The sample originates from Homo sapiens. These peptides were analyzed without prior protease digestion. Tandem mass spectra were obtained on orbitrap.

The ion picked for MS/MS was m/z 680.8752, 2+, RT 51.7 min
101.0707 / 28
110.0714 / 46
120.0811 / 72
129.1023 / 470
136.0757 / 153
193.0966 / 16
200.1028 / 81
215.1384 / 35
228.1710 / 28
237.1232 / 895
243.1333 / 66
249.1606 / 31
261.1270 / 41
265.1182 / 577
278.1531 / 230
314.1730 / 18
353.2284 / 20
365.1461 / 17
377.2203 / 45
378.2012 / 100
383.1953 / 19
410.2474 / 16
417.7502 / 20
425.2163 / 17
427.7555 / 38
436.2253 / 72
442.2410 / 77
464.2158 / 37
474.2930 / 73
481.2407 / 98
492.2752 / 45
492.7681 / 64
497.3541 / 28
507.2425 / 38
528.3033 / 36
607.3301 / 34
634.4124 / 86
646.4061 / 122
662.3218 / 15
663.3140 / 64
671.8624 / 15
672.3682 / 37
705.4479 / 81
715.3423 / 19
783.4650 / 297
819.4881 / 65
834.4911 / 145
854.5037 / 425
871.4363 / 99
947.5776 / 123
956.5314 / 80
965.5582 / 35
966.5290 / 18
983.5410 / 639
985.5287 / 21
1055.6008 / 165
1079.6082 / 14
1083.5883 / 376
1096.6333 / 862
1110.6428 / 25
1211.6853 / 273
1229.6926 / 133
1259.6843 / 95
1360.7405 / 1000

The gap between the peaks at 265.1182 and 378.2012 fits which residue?
The difference is 113.0830, which corresponds to leucine or isoleucine (L/I), residue mass 113.0841.

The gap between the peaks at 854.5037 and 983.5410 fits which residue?
Observed 129.0373, residue mass 129.0426, matched to glutamate (E).

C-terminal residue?
M (methionine).

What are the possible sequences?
{"TYLEAHRIVKM": "confident, 99%"}

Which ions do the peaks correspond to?
  110.0714 H immonium
  136.0757 Y immonium
  215.1384 int LE-CO
  228.1710 int VK
  237.1232 a2
  243.1333 int LE
  261.1270 y2-NH3
  265.1182 b2
  278.1531 y2
  314.1730 int LEA
  377.2203 y3
  378.2012 b3
  427.7555 y7 2+
  436.2253 b7 2+
  492.2752 y8 2+
  492.7681 b8 2+
  497.3541 int RIVK
  507.2425 b4
  646.4061 y5
  671.8624 parent-H2O 2+
  672.3682 parent-NH3 2+
  715.3423 b6
  783.4650 y6
  854.5037 y7
  871.4363 b7
  966.5290 b8-H2O
  983.5410 y8
  1055.6008 a9
  1079.6082 y9-NH3
  1083.5883 b9
  1096.6333 y9
  1211.6853 b10
  1259.6843 y10
  1360.7405 parent

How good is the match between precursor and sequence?
The expected m/z is 680.8739, making the error +1.9 ppm.

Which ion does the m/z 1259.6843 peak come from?
m/z 1259.6843, ion y10, the last 10 residues (YLEAHRIVKM), charge 1+.

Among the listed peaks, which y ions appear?
y2, y3, y5, y6, y7, y8, y9 and y10.